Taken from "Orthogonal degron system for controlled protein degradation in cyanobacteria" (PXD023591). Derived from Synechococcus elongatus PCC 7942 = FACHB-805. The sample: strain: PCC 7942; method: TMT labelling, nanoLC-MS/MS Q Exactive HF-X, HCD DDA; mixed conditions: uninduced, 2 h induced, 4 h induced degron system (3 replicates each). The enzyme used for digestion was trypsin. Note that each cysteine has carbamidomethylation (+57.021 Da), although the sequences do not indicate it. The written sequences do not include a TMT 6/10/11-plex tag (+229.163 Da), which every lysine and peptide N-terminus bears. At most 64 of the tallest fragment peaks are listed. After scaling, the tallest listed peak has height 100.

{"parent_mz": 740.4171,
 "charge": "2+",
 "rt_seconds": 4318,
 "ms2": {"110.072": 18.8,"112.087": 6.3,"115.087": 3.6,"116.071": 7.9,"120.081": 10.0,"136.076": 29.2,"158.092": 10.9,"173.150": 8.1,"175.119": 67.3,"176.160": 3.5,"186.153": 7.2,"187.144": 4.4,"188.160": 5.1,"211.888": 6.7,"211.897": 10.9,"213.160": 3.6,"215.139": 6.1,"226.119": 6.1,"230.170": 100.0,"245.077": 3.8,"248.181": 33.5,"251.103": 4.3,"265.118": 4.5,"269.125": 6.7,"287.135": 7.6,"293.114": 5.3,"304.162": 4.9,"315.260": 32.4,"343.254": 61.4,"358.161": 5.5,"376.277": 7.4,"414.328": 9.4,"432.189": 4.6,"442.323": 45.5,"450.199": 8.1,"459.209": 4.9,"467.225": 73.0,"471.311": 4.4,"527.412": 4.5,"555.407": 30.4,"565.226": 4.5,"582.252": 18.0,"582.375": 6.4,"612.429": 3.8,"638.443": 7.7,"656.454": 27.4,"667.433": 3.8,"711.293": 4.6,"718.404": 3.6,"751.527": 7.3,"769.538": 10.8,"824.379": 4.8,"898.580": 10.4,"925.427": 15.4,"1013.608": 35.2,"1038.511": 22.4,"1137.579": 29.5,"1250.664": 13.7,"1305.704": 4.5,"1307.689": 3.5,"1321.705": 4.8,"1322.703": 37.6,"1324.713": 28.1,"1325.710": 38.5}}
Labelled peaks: immonium R-NH3 = 112.087, immonium Y = 136.076, y1-NH3 = 158.092, y1 = 175.119, int IT-CO = 187.144, int VI = 213.160, int IT = 215.139, whole tag = 230.170, int ED = 245.077, int YE-CO = 265.118, y2-NH3 = 287.135, int YE = 293.114, y2 = 304.162, a1 = 315.260, b1 = 343.254, int LED = 358.161, a2 = 414.328, b2 = 442.323, y3-NH3 = 450.199, int TLED = 459.209, y3 = 467.225, a3 = 527.412, b3 = 555.407, y4-NH3 = 565.226, y4 = 582.252, b4-H2O = 638.443, b4 = 656.454, y5 = 711.293, b5-H2O = 751.527, b5 = 769.538, y6 = 824.379, b6 = 898.580, y7 = 925.427, b7 = 1013.608, y8 = 1038.511, y9 = 1137.579, b9 = 1305.704
Best hit: LVITLEDYER
Certainty: 99%
Modified residues: only the fixed ones
Chemical formula: C64[13C]4H111N14[15N]O21
Monoisotopic mass: 1478.8183 Da
Precursor mass error: +0.9 ppm
Explained intensity: 71%
Observed mass: 1478.820 Da